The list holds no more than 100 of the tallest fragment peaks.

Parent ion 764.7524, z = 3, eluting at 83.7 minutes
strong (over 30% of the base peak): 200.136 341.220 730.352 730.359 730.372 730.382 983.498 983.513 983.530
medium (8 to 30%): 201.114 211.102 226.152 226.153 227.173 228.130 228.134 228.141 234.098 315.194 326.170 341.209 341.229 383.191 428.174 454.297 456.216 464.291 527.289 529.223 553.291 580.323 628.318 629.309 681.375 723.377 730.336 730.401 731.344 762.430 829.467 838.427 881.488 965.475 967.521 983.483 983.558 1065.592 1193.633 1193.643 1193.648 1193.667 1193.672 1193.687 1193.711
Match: NILLATGSEVTPLPGVPIDEEK
Conf.: 90%
Theoretical neutral mass: 2291.2260 Da
Backbone bonds with an ion: 6 of 21
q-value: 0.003
Source protein: Dihydrolipoyl dehydrogenase (CHLRE_18g749847v5, A8J1T4)
Observed mass: 2291.235 Da
Order taken from the database: N1-I2, A5-T11, P12-L13, P14-V16, P17-K22
What each peak is:
730.359 → y6
983.498 → y9
1193.643 → y11
228.134 → b2
341.220 → b3
454.297 → b4
965.475 → y9-H2O
967.521 → y19-H2O++
881.488 → b9-H2O
200.136 → a2
326.170 → int. PID

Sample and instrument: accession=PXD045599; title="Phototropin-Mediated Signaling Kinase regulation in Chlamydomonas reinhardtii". The biological material was derived from Chlamydomonas reinhardtii. Proteins were subjected to digestion with trypsin. Spectrometer: TripleTOF 5600.